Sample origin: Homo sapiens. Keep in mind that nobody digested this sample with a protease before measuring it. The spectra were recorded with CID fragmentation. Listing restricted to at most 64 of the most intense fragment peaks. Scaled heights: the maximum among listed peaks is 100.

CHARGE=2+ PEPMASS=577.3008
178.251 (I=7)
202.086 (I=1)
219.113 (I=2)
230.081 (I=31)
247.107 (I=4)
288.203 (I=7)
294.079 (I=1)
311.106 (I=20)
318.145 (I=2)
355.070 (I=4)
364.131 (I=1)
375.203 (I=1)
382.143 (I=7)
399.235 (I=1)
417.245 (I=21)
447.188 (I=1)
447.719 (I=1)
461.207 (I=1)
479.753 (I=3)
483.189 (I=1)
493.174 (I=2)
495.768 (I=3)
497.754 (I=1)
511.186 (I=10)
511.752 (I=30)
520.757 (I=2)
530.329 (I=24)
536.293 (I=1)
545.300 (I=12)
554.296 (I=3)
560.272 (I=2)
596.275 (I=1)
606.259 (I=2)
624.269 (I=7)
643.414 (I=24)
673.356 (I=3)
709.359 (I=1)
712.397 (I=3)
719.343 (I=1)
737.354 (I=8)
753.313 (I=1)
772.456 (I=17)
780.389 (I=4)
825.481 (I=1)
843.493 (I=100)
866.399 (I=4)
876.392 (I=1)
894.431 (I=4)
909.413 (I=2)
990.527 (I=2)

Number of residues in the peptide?
A total of 9 residues.

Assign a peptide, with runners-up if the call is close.
YM[Oxidation]AELIERL [99%]

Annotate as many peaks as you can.
288.203,y2
417.245,y3
530.329,y4
643.414,y5
772.456,y6
843.493,y7
990.527,y8
495.768,y8^2
311.106,b2
382.143,b3
511.186,b4
624.269,b5
737.354,b6
866.399,b7
511.752,b8^2
399.235,y3-18
825.481,y7-18
247.107,b2-64
318.145,b3-64
364.131,b3-18
447.188,b4-64
493.174,b4-18
560.272,b5-64
606.259,b5-18
673.356,b6-64
719.343,b6-18
483.189,a4
596.275,a5
709.359,a6
545.300,precursor-64^2
461.207,M[Oxidation]AEL internal

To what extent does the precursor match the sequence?
The expected m/z is 577.2997, making the error +1.9 ppm.

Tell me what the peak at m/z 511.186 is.
You are looking at b4 at m/z 511.186, which corresponds to the first 4 residues (YMAE), charge 1+.

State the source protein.
Geminin (GMNN, O75496), residues 150 to 158.

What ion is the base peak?
The annotation at m/z 843.493 is y7, which stands for the last 7 residues (AELIERL), charge 1+.